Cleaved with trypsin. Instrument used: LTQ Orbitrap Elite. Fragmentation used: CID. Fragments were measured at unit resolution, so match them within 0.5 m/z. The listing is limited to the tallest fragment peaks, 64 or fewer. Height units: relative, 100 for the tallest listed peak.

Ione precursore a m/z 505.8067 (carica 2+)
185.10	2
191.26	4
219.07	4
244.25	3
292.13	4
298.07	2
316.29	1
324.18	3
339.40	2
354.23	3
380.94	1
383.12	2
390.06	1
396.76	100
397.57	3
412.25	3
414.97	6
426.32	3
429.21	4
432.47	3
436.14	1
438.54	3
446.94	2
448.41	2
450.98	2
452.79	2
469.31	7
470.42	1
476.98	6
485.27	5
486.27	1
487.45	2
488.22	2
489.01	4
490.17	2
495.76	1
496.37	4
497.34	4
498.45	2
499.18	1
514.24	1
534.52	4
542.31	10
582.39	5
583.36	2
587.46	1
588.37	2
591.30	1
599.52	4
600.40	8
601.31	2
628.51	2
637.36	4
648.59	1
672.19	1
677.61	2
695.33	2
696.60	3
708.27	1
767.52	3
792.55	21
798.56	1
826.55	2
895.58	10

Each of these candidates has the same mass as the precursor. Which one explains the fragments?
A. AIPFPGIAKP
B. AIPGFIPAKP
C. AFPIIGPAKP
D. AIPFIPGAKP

C: AFPIIGPAKP. Matches (b and y ions) = 13 for A, 13 for B, 17 for C and 13 for D.

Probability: 99%
Fragment annotation:
- y8 2+, 396.76
- y8, 792.55
- b9, 895.58
- b5, 542.31
- y5, 469.31
- y6, 582.39
- b2, 219.07
- b6, 599.52
- b4, 429.21
- a2, 191.26
- y4, 412.25
- y2, 244.25
- b8, 767.52
- y6 iso1, 583.36
- y5 iso1, 470.42